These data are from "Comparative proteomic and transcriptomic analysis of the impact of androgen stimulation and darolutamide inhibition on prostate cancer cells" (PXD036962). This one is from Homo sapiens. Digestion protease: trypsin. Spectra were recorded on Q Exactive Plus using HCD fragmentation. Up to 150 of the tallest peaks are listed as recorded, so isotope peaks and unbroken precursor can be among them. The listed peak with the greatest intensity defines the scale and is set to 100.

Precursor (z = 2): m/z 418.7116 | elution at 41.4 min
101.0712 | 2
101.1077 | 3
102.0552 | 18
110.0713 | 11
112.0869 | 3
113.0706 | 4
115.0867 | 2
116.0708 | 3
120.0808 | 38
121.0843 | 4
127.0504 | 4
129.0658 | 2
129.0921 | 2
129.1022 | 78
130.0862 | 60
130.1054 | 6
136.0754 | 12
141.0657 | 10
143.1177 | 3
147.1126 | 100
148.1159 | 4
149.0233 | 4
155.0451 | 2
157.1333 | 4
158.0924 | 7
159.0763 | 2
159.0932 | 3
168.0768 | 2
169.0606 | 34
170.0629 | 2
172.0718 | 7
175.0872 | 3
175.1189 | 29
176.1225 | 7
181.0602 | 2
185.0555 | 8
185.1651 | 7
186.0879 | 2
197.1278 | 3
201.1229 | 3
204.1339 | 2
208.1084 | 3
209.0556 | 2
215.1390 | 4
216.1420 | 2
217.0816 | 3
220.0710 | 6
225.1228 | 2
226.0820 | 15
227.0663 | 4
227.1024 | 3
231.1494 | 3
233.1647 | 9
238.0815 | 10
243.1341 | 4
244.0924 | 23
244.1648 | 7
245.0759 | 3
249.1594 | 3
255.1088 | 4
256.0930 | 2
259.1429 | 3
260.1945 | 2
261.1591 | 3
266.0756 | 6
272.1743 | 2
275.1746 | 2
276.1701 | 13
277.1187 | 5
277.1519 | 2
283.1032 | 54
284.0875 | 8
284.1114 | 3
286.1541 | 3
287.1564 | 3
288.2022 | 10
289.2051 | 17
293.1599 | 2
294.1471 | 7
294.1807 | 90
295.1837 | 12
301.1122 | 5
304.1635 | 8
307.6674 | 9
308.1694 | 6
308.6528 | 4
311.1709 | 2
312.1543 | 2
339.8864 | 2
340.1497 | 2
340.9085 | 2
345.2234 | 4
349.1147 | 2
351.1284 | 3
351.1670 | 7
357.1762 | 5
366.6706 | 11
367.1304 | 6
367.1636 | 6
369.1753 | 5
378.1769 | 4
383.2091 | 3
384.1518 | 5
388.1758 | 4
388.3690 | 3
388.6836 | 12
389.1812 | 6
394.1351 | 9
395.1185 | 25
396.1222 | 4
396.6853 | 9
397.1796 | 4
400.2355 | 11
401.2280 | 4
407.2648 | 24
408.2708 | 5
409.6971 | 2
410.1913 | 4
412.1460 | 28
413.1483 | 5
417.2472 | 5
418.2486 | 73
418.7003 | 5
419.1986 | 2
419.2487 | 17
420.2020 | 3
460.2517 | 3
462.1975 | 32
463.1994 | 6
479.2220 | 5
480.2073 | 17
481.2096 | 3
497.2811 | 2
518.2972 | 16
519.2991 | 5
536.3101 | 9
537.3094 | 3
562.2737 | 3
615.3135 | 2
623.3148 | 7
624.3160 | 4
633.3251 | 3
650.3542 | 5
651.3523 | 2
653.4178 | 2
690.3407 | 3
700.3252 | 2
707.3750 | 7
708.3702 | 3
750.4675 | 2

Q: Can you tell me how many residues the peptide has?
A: 7 residues in total.

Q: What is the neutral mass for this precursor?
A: M = (m/z − 1.00728) × 2 = 835.409 Da.

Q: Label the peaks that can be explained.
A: y1 +K 147.11 | y2 +F 294.18 | y3 +L 407.26 | y4 +E 536.31 | y5 +N 650.35 | y6 +G 707.38 | b3 +EGN 301.11 | y1-H2O 129.10 | y1-NH3 130.09 | y2-H2O 276.17 | y2-NH3 277.15 | y4-H2O 518.30 | y5-NH3 633.33 | y6-NH3 690.34 | b2-H2O 169.06 | b3-H2O 283.10 | b3-NH3 284.09 | b4-H2O 412.15 | a1 102.06 | a2 159.08 | precursor-H2O^2 409.70 | precursor-NH3^2 410.19 | internal-GN 172.07 | internal-EL-CO 215.14 | internal-EL-H2O 225.12 | internal-NE-H2O 226.08 | internal-LF-CO 233.16 | internal-EL 243.13 | internal-NE 244.09 | internal-LF 261.16 | internal-NEL 357.18 | imm. K 101.11 | imm. F 120.08 | imm. F 13C 121.08 | y1-H2O 13C 130.11 | y1 13C 148.12 | b2-H2O 13C 170.06 | y2 13C 295.18 | y3 13C 408.27 | b4-H2O 13C 413.15 | y4-H2O 13C 519.30 | y4 13C 537.31 | y5 13C 651.35

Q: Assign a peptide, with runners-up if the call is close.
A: EGNELFK
Posterior probability: 99%

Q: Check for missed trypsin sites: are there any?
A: No missed sites.

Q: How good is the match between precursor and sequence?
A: By calculation the m/z is 418.7111, which means an error of +1.3 ppm.

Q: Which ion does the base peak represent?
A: m/z 147.1126 corresponds to y1, i.e. the last residue (K), charge 1+.

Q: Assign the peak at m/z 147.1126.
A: The peak at m/z 147.1126 is y1: the last residue (K), charge 1+.